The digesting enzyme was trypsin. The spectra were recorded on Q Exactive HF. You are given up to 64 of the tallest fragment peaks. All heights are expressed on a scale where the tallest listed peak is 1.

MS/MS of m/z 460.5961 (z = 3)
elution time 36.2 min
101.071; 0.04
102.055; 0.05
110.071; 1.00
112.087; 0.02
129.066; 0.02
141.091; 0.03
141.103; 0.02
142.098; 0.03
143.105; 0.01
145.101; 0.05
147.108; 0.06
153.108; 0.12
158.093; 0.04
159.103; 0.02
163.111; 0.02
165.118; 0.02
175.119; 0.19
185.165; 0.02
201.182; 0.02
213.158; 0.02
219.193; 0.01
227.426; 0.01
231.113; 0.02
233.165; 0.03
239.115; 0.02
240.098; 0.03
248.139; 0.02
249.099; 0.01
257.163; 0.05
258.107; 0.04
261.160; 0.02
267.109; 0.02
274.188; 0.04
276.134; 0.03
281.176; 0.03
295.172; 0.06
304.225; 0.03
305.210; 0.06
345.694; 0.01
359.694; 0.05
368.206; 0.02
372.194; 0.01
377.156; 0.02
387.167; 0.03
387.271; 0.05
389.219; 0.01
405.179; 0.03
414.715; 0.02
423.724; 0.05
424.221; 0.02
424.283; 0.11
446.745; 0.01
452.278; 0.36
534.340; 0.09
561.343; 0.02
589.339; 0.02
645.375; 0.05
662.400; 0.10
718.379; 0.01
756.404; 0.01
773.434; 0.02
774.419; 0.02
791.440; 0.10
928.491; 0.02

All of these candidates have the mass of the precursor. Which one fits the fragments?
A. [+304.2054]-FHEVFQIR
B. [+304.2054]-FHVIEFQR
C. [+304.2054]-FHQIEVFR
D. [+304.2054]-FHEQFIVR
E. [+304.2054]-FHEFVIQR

D fits best.

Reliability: near certain
Assigned peaks:
m/z 175.119: y1
m/z 274.188: y2
m/z 387.271: y3
m/z 534.340: y4
m/z 662.400: y5
m/z 791.440: y6
m/z 928.491: y7
m/z 452.278: b1
m/z 589.339: b2
m/z 295.172: b2++
m/z 718.379: b3
m/z 359.694: b3++
m/z 423.724: b4++
m/z 158.093: y1-NH3
m/z 257.163: y2-NH3
m/z 645.375: y5-NH3
m/z 773.434: y6-H2O
m/z 774.419: y6-NH3
m/z 414.715: b4-H2O++
m/z 424.283: a1
m/z 561.343: a2
m/z 185.165: int(IV-CO)
m/z 213.158: int(IV)
m/z 233.165: int(FI-CO)
m/z 239.115: int(HE-CO)
m/z 240.098: int(EQ-H2O)
m/z 248.139: int(QF-CO)
m/z 249.099: int(HE-H2O)
m/z 258.107: int(EQ)
m/z 261.160: int(FI)
m/z 267.109: int(HE)
m/z 276.134: int(QF)
m/z 387.167: int(EQF-H2O)
m/z 389.219: int(QFI)
m/z 405.179: int(EQF)
m/z 101.071: immonium Q
m/z 102.055: immonium E
m/z 110.071: immonium H
m/z 112.087: immonium R-NH3
m/z 305.210: tag ion